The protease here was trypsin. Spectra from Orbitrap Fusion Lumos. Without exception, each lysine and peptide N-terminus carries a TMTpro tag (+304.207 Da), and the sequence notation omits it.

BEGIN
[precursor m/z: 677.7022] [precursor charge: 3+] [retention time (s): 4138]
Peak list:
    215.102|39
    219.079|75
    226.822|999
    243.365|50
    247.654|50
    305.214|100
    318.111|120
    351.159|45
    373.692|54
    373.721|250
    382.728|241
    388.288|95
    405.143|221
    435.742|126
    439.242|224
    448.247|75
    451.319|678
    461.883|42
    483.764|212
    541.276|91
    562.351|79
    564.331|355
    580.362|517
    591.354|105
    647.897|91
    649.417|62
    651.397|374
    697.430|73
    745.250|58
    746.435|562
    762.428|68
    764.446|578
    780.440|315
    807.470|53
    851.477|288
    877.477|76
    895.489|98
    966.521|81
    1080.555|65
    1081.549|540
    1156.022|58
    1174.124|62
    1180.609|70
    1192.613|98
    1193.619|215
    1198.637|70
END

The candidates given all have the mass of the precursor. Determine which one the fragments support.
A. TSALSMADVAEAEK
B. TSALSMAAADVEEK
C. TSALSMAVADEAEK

A, i.e. TSALSMADVAEAEK. Count of matched b and y ions: 11 for A, 6 for B and 9 for C.

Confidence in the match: very high
Fragment annotation:
int. DV	215.10
int. SM	219.08
cleaved tag	305.21
int. MAD	318.11
int. SMAD	405.14
y1+	451.32
y2-H2O+	562.35
b3+	564.33
y2+	580.36
y3+	651.40
b5-H2O+	746.44
y4-H2O+	762.43
b5+	764.45
y4+	780.44
y5+	851.48
b6-H2O+	877.48
b6+	895.49
b7+	966.52
b8+	1081.55
b9+	1180.61